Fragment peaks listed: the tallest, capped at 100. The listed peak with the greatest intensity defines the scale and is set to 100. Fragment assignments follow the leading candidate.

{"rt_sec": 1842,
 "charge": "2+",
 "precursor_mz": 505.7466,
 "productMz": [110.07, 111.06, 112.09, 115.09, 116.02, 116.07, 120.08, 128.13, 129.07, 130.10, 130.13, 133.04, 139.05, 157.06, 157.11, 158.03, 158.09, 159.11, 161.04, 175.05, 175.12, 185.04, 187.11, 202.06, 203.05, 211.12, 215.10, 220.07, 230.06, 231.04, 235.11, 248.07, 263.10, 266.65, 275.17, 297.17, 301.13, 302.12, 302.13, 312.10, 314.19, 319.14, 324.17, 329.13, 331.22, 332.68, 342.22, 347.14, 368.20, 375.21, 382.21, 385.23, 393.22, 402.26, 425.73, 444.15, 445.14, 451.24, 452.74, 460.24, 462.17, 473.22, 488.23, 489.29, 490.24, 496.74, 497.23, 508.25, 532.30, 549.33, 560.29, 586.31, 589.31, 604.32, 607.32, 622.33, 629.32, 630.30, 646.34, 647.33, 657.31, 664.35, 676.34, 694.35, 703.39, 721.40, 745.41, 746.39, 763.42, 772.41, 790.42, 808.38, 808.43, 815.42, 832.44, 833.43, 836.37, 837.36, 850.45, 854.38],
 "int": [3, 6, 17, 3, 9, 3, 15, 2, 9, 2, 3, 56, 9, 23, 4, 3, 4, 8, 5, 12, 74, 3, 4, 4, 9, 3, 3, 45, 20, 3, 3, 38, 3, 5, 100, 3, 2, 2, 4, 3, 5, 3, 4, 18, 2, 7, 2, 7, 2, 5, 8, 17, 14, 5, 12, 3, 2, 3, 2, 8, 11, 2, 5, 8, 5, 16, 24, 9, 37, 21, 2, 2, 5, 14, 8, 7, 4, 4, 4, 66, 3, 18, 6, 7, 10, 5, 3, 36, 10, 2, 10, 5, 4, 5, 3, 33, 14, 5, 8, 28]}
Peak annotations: 175.12 = y1+, 331.22 = y2+, 402.26 = y3+, 549.33 = y4+, 275.17 = y4++, 664.35 = y5+, 332.68 = y5++, 763.42 = y6+, 382.21 = y6++, 850.45 = y7+, 425.73 = y7++, 248.07 = b2+, 347.14 = b3+, 462.17 = b4+, 836.37 = b7+, 157.11 = y1-H2O+, 158.09 = y1-NH3+, 314.19 = y2-NH3+, 385.23 = y3-NH3+, 532.30 = y4-NH3+, 266.65 = y4-NH3++, 646.34 = y5-H2O+, 647.33 = y5-NH3+, 324.17 = y5-NH3++, 745.41 = y6-H2O+, 746.39 = y6-NH3+, 832.44 = y7-H2O+, 833.43 = y7-NH3+, 230.06 = b2-H2O+, 329.13 = b3-H2O+, 444.15 = b4-H2O+, 133.04 = a1+, 220.07 = a2+, 319.14 = a3+, 808.38 = a7+, 496.74 = parent-H2O++, 497.23 = parent-NH3++, 159.11 = int SV-CO, 187.11 = int SV, 215.10 = int VD, 235.11 = int DF-CO, 263.10 = int DF, 302.13 = int SVD, 375.21 = int FAR, 490.24 = int DFAR, 112.09 = imm R-NH3, 120.08 = imm F
Assignment: C(+57.02)SVDFARR (confidence 0.99)
Mass error: +2.3 ppm; Bond coverage: 7 of 7; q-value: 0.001; Protein: Leukotriene A-4 hydrolase (Lta4h, P24527); Location: 26-33; Organism: Mus musculus; Observed mass: 1009.479 Da

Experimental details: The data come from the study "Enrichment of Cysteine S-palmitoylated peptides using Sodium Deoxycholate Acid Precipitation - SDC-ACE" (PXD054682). The study's record names Acyrthosiphon pisum and Mus musculus. The sample: material: tissue membrane protein fraction (pooled TMT mix of six tissues); tmt channels: kidney, heart, brain, liver, brown adipose tissue, white adipose tissue (2 replicates each), tissue mixture; extract: SDC-ACE enriched de-palmitoylated peptides; method: TMTpro labelling, high pH RP fractionation, Orbitrap Exploris 480, HCD; fraction: high pH fraction 02. Digestion enzyme: trypsin. MS/MS fragmentation: HCD.